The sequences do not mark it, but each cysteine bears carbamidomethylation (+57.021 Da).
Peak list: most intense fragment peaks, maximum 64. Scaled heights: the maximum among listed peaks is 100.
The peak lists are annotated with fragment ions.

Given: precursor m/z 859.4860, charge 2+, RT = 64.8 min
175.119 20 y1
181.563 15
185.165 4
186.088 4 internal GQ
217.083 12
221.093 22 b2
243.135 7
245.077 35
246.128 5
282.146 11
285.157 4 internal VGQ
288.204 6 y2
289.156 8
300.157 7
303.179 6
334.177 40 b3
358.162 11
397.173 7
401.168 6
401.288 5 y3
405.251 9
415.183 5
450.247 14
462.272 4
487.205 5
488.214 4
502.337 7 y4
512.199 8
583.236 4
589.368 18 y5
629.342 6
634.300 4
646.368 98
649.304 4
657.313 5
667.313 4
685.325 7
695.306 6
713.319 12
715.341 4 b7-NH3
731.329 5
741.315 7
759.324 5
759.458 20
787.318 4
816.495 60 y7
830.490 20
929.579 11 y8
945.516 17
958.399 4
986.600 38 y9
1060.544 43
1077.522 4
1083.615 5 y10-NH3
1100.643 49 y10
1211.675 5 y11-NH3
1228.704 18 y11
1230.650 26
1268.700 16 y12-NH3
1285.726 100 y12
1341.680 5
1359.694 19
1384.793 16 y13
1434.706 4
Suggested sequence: YGLVGQNGIGK[Acetyl]STLLR, very strong
Formula: C76H128N22O23; Calculated monoisotopic mass: 1716.9523 Da; Mass error: +3.0 ppm; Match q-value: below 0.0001; From protein: Protein GCN20 (GCN20, P43535); Position in protein: 228-243; Protein's organism: Saccharomyces cerevisiae; Neutral mass: 1716.957 Da

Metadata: In terms of species, the sample is from Saccharomyces cerevisiae. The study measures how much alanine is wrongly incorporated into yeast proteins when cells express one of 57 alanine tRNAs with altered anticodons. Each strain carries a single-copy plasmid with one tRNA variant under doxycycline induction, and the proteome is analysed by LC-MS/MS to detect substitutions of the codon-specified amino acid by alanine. Experimental condition: material: cells; medium: medium lacking leucine and uracil. Enzyme: trypsin. Which instrument and fragmentation? Orbitrap Eclipse and HCD.